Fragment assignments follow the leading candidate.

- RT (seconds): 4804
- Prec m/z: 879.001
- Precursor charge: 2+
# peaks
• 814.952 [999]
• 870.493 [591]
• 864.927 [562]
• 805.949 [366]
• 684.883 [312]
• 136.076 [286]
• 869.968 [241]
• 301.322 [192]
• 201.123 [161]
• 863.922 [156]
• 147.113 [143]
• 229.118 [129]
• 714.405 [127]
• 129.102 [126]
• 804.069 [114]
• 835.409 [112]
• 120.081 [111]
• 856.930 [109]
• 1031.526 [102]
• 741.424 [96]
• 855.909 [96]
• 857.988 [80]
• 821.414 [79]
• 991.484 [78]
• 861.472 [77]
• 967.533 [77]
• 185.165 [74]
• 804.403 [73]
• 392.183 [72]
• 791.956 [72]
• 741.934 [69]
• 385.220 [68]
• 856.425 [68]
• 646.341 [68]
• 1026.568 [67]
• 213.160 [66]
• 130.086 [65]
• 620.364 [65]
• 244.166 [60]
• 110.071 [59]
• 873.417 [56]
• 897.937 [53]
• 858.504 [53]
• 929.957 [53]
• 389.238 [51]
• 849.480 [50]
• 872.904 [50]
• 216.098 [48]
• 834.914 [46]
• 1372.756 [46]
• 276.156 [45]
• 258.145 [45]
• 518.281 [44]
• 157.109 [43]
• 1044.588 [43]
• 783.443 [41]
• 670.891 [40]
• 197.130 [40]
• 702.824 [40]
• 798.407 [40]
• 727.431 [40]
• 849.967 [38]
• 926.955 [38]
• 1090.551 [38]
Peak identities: {"y(1)": 147.113, "y(2)": 276.156, "y(3)": 389.238, "y(4)": 518.281, "y(6)": 714.405, "y(7)": 861.472, "b(3)": 385.220, "b(6)": 783.443, "b(10)(2+)": 620.364, "b(11)(2+)": 684.883, "b(12)(2+)": 741.424, "b(13)(2+)": 805.949, "y(1)-H2O": 129.102, "y(1)-NH3": 130.086, "y(2)-H2O": 258.145, "b(8)-NH3": 1026.568, "parent-NH3(2+)": 870.493, "imm(F)": 120.081}
Peptide call: RVERLELFPVELEK
Match confidence: 0.99
Alternatives: none close
Modified residues: none; Theoretical neutral mass: 1755.9883 Da; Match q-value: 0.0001; From protein: Neurabin-2 (Ppp1r9b, Q6R891); Location: 488-501; Species: Mus musculus; Neutral mass: 1755.987 Da

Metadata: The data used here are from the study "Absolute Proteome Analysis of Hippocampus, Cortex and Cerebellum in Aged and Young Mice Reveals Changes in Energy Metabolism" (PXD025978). Source species: Mus musculus. Recorded for this sample: strain: C57BL/10J; extract: SDS lysate, MED FASP LysC and trypsin digest. The sample was digested using trypsin. Instrument and fragmentation method: Q Exactive HF, HCD.